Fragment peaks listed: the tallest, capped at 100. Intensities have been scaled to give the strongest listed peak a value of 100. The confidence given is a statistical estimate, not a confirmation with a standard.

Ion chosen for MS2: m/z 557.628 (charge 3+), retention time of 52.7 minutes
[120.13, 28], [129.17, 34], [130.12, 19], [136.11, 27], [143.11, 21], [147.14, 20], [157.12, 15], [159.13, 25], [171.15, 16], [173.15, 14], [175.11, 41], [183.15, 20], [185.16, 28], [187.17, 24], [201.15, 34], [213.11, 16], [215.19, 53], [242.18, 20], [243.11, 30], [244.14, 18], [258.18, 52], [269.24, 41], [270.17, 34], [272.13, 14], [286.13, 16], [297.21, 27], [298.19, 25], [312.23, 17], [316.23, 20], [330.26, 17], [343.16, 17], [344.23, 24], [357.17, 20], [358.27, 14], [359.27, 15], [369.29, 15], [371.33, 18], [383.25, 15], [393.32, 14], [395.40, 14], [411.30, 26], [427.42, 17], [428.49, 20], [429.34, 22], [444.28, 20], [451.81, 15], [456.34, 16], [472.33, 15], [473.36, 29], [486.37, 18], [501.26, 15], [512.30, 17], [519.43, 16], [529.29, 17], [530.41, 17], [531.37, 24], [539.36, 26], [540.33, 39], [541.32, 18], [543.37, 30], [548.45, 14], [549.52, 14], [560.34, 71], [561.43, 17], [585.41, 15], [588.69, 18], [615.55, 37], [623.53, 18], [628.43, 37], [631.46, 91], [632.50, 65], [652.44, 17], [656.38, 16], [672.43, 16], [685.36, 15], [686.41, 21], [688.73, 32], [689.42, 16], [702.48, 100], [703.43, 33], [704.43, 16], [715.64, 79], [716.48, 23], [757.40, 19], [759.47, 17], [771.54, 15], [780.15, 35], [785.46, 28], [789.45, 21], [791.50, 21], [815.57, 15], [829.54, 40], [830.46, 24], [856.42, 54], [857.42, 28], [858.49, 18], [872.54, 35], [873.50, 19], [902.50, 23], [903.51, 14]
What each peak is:
143.11	a2
157.12	y1-18
171.15	b2
175.11	y1
242.18	a3
359.27	y3
473.36	y4
560.34	y5
561.43	y5 13C
631.46	y6
656.38	b6
685.36	y7-17
702.48	y7
703.43	y7 13C
785.46	b7
815.57	y8
856.42	b8
857.42	b8 13C
Best candidate: VAVE[Carbamidomethyl]EAEALAASNLAR, long shot or VAVEE[Carbamidomethyl]AEALAASNLAR, long shot or [Carbamidomethyl]-VAVEEAEALAASNLAR, long shot or VAVEEAE[Carbamidomethyl]ALAASNLAR, long shot
The site of the modification is ambiguous.
Measured neutral mass: 1669.862 Da

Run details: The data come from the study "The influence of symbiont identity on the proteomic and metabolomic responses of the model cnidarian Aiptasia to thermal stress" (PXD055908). The sample was obtained from Exaiptasia diaphana. Recorded for this sample: material: host tissue fraction (symbionts removed). The peptides come from proteins digested with trypsin. MS/MS on Orbitrap Fusion Lumos, fragmentation by HCD. Fragment masses are of low resolution, good to about 0.5 m/z.